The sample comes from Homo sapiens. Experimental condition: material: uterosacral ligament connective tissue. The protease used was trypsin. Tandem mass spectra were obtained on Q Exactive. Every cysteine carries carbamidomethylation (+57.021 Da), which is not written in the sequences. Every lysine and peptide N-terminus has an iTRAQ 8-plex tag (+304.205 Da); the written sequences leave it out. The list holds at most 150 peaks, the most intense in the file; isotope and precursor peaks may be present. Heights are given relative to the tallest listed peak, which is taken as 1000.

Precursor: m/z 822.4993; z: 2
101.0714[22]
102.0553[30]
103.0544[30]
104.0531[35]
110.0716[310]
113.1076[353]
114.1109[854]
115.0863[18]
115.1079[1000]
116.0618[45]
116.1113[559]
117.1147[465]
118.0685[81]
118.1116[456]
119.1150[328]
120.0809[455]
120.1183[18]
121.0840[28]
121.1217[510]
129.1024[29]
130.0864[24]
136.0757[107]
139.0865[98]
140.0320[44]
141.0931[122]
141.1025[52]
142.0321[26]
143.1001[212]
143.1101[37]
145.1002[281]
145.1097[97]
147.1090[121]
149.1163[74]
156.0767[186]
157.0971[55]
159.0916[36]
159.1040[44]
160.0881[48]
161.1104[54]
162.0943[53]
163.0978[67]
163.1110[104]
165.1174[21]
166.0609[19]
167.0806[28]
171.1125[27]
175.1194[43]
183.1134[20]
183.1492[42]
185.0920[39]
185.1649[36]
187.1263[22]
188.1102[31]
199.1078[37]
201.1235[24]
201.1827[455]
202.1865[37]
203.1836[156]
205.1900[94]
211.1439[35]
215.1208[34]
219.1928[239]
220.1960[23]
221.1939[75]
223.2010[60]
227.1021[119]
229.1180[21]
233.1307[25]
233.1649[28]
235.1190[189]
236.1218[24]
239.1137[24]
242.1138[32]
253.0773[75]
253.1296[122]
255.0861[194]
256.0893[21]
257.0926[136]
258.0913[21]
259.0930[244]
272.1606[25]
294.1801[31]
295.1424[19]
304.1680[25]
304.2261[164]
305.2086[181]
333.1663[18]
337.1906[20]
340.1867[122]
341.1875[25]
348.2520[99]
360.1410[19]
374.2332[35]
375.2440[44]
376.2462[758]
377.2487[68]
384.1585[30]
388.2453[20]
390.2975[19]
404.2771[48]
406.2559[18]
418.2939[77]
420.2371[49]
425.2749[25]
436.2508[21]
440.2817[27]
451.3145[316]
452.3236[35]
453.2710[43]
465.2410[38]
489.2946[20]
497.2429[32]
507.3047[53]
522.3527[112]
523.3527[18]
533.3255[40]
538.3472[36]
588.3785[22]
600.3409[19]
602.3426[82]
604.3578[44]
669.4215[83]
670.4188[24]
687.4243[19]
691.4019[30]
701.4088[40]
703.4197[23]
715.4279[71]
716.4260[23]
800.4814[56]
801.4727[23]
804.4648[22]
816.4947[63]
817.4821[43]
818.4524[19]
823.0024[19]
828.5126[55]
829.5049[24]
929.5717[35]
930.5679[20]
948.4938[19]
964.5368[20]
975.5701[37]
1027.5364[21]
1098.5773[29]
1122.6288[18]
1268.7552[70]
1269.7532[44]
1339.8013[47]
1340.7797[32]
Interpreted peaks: 451.3145 [y1]; 522.3527 [y2]; 669.4215 [y3]; 816.4947 [y4]; 929.5717 [y5]; 1268.7552 [y8]; 376.2462 [b1]; 602.3426 [b3]; 715.4279 [b4]; 828.5126 [b5]; 975.5701 [b6]; 1122.6288 [b7]; 348.2520 [a1]; 340.1867 [internal PEL]; 453.2710 [internal PELL]; 600.3409 [internal PELLF]; 102.0553 [immonium E]; 305.2086 [cleaved tag]; 113.1076 [tag reporter]; 114.1109 [tag reporter]; 115.1079 [tag reporter]; 116.1113 [tag reporter]; 117.1147 [tag reporter]; 118.1116 [tag reporter]; 119.1150 [tag reporter]; 120.1183 [tag reporter]; 121.1217 [tag reporter]; 341.1875 [internal PEL isotope]; 377.2487 [b1 isotope]; 523.3527 [y2 isotope]; 670.4188 [y3 isotope]; 716.4260 [b4 isotope]; 930.5679 [y5 isotope]; 1269.7532 [y8 isotope]
Proposed peptides:
1. APELLFFAK [99%]
PTMs: only the fixed ones
Elemental formula: C66[13C]14H126N16[15N]2O18
Monoisotopic mass: 1642.9908 Da
Mass error: -4.1 ppm
Backbone bonds with an ion: 7 of 8
Protein match: Albumin (ALB, P02768)
Measured neutral mass: 1642.984 Da
Residues the ladder does not order: P2-E3